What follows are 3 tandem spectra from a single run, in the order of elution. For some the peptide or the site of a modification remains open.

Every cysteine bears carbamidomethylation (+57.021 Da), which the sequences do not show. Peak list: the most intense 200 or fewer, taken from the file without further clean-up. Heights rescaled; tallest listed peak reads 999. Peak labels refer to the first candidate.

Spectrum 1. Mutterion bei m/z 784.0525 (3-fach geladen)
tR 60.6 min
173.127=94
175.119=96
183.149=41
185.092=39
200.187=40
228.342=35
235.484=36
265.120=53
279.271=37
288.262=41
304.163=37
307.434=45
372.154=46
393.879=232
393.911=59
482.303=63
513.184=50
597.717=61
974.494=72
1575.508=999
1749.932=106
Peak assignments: no assignments
Potential peptides: no confident match

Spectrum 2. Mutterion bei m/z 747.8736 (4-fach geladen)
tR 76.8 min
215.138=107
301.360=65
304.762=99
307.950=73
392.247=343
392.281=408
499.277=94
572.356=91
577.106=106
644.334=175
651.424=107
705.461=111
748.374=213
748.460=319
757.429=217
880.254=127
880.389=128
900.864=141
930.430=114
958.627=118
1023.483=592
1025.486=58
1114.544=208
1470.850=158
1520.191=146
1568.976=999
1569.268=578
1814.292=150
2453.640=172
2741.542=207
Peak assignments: no assignments
Potential peptides: unassigned

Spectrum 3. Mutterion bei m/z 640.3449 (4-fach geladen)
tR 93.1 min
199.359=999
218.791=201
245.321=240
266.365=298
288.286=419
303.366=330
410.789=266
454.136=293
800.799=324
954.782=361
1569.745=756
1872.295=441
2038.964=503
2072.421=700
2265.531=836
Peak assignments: no assignments
Potential peptides: not identified

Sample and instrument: Biological source: Schistosoma mansoni. Sample details: material: esophageal fragment of adult worm; time: adult, 45 days after mouse infection. Protein digestion was performed with trypsin. Mass spectrometer: Q Exactive HF.